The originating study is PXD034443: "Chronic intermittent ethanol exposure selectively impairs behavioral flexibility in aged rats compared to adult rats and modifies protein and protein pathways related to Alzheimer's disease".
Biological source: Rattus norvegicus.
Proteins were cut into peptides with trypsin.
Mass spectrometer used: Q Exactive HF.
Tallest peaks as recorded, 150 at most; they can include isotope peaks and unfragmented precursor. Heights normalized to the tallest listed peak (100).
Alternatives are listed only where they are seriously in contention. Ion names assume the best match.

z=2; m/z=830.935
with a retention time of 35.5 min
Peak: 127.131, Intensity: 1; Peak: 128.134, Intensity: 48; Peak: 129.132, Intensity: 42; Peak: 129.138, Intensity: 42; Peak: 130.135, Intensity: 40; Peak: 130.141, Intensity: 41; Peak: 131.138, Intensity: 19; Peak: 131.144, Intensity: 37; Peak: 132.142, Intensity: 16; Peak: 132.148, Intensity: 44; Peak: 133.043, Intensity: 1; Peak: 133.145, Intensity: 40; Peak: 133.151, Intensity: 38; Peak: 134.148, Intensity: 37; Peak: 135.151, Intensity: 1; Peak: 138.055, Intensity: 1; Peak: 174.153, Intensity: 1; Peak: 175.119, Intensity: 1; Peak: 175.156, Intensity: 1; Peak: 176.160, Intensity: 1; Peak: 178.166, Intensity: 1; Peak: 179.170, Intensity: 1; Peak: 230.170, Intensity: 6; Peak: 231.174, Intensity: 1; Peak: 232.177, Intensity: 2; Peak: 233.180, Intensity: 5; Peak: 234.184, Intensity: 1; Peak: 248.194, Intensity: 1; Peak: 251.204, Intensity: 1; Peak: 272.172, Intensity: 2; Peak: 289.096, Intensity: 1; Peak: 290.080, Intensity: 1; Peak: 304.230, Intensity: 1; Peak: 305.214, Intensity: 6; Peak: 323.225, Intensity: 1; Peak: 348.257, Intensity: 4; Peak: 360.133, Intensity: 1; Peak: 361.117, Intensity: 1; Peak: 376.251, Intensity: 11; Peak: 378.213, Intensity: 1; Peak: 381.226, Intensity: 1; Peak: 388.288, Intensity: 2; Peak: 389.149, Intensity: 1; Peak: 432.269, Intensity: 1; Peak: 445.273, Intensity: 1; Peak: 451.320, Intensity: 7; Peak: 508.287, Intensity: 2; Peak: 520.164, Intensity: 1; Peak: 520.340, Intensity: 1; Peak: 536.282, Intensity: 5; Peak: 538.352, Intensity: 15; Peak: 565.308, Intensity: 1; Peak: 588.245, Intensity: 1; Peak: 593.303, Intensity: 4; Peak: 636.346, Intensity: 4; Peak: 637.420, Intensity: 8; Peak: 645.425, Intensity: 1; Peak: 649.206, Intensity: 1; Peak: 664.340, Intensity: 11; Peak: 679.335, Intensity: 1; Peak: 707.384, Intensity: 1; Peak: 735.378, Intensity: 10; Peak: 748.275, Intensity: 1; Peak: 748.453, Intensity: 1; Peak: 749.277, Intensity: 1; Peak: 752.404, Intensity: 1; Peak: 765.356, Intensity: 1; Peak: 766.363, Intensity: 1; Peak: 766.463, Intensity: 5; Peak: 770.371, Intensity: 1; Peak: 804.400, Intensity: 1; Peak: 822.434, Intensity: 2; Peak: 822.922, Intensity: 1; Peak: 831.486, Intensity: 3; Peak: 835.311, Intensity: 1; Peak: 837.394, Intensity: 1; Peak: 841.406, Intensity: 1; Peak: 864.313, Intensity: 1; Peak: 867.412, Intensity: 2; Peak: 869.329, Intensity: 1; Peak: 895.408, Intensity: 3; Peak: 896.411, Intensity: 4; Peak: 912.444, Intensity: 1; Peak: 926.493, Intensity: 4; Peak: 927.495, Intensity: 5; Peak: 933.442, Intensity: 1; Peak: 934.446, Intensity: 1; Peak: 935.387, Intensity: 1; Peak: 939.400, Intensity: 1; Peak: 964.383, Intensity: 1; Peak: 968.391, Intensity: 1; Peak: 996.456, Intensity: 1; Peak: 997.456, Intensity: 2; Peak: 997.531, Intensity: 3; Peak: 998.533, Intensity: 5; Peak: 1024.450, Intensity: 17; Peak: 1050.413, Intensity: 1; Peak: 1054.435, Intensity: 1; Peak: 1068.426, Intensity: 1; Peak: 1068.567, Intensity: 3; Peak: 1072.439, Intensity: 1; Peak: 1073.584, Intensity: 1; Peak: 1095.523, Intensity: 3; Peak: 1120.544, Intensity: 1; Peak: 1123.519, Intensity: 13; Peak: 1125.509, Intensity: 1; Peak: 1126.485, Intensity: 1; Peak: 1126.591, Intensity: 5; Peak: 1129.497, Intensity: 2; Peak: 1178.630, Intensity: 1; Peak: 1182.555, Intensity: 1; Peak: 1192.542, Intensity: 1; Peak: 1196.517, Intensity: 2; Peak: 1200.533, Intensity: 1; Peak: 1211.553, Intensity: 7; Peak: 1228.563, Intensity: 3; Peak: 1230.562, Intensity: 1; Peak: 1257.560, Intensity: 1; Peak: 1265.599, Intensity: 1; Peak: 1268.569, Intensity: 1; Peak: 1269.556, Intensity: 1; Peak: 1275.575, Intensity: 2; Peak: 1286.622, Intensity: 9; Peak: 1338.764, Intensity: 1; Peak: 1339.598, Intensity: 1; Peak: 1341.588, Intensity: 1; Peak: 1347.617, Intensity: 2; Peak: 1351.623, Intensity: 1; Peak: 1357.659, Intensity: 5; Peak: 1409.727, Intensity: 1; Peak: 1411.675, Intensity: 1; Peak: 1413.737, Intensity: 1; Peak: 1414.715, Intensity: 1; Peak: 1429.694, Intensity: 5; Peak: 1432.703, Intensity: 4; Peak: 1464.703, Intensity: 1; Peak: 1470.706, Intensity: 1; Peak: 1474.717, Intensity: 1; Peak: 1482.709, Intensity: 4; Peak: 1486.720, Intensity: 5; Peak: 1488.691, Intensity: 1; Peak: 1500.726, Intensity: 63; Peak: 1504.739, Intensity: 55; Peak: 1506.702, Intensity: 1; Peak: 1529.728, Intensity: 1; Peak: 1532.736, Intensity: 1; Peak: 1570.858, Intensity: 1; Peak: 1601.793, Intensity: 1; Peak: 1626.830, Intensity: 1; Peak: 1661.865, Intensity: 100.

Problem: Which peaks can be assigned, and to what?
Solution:
451.320: y1
538.352: y2
637.420: y3
766.463: y4
926.493: y5
997.531: y6
1068.567: y7
376.251: b1
536.282: b2
593.303: b3
664.340: b4
735.378: b5
895.408: b6
1024.450: b7
1123.519: b8
520.340: y2-H2O
748.453: y4-H2O
1192.542: b9-H2O
348.257: a1
508.287: a2
565.308: a3
636.346: a4
707.384: a5
867.412: a6
996.456: a7
1095.523: a8
289.096: int(C[Carbamidomethyl]GA)
360.133: int(C[Carbamidomethyl]GAA)
361.117: int(AC[Carbamidomethyl]E)
389.149: int(C[Carbamidomethyl]EV)
133.043: imm C(cam)
305.214: tag ion
127.131: tag reporter
128.134: tag reporter
129.132: tag reporter
129.138: tag reporter
130.135: tag reporter
130.141: tag reporter
131.138: tag reporter
131.144: tag reporter
132.142: tag reporter
132.148: tag reporter
133.145: tag reporter
133.151: tag reporter
134.148: tag reporter
135.151: tag reporter
997.456: a7 13C

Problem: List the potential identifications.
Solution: [TMTpro]-AC[Carbamidomethyl]GAAC[Carbamidomethyl]EVSK[TMTpro]
Conf.: 0.99

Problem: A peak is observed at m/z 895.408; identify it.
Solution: For m/z 895.408, the assignment is b6: the first 6 residues (ACGAAC), charge 1+.

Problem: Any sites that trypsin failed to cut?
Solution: None present.